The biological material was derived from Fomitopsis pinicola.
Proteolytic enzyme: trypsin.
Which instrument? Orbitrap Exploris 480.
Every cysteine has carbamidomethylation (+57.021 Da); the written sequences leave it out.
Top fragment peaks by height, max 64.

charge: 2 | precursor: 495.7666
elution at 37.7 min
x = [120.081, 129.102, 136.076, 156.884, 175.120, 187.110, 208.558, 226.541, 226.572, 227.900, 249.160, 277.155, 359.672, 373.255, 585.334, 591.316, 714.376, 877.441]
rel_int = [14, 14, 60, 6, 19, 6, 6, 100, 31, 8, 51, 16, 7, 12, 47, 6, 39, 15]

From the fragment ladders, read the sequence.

A neutral mass of 989.519 Da follows from the precursor at m/z 495.7666 with charge 2+.

y series, read from the C-terminus, beginning at water plus a proton (19.018):
y1 175.120: +156.102 = R
y3 373.255: +198.135 = maybe V + V
y5 585.334: +212.079 = perhaps D + P (order unknown)
y6 714.376: +129.042 = E
y7 877.441: +163.065 = Y
Difference between MH+ and the last y ion: 113.08 = L/I

That gives LYE[gap 212.079][gap 198.135]R; these steps do not settle the rest. Read L as L or I.

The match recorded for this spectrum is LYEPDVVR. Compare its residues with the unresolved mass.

212.079 = PD (calculated 212.080)
198.135 = VV (calculated 198.137)
Peptide mass: 989.518 Da (calculated).

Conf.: almost certain
Ion assignments: 136.076 (immonium Y); 249.160 (a2); 585.334 (y5); 714.376 (y6); 175.120 (y1); 277.155 (b2); 877.441 (y7); 373.255 (y3)